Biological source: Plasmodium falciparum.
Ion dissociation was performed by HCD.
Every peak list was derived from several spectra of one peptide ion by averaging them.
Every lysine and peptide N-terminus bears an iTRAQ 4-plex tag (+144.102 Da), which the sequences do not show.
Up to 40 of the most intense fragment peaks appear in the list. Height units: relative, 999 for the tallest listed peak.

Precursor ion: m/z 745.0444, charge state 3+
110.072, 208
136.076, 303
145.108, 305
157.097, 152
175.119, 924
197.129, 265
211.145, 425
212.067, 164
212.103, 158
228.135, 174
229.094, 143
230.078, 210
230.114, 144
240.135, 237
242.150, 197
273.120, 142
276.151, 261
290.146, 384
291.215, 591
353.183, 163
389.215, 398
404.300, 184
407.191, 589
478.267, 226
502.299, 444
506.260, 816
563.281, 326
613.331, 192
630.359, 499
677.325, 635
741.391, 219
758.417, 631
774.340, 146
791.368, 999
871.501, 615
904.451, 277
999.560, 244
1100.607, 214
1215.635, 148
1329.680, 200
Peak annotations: 175.119: y1; 290.146: y2; 389.215: y3; 502.299: y4; 630.359: y5; 758.417: y6; 871.501: y7; 999.560: y8; 1100.607: y9; 1215.635: y10; 1329.680: y11; 276.151: b1; 407.191: b2; 506.260: b3; 563.281: b4; 677.325: b5; 791.368: b6; 904.451: b7; 273.120: y2-NH3; 613.331: y5-NH3; 741.391: y6-NH3; 774.340: b6-NH3; 478.267: a3; 157.097: VG internal; 212.103: TQ-H2O internal; 228.135: NL internal; 229.094: NN internal; 230.078: ND internal; 230.114: TQ internal; 242.150: QL internal; 145.108: intact tag
Putative IDs:
  MMVGNNLNDTQLQQLVDR	almost certain
Mods: only the fixed ones | Molecular formula: C89[13C]3H157N28[15N]O31S2 | Monoisotopic mass: 2232.1113 Da | Intensity explained: 81% | Backbone bonds with an ion: 17 of 17 | Order taken from the database: none